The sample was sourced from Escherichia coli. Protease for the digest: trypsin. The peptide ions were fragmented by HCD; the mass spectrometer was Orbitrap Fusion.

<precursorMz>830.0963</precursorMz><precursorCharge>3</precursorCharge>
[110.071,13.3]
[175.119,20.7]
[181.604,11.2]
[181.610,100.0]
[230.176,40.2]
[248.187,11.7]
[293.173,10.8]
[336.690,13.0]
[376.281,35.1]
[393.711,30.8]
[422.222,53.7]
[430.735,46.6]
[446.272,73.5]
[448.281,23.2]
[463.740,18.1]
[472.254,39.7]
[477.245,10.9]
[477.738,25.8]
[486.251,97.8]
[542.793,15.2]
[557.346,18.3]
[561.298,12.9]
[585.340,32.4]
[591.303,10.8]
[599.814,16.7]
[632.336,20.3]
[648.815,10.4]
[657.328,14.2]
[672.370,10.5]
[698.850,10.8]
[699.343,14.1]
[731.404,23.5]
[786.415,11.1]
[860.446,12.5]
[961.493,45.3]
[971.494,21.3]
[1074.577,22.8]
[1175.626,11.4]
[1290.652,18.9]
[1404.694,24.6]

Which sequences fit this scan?
(+229.16)-FAHSNGQLNDTLTEVADGTLR
Confidence: 99%

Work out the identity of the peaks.
b7++ (486.25), y4+ (446.27), b6++ (422.22), y8++ (430.74), y9+ (961.49), y9-H2O++ (472.25), b3+ (585.34), b5++ (393.71), b7-NH3++ (477.74), y13+ (1404.69), y7+ (731.40), b2+ (448.28), y10+ (1074.58), b7+ (971.49), y1+ (175.12), y6+ (632.34), y12+ (1290.65), a3+ (557.35), b9++ (599.81), b8++ (542.79), b10++ (657.33), b11-NH3++ (699.34), H immonium (110.07), b4++ (336.69), y5+ (561.30), y8+ (860.45), y11+ (1175.63), b5+ (786.42), b7-H2O++ (477.25), b3++ (293.17), b11-H2O++ (698.85), b9-NH3++ (591.30), b4+ (672.37), b10-NH3++ (648.82)

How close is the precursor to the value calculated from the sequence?
Computed m/z 830.0925, giving +4.6 ppm error.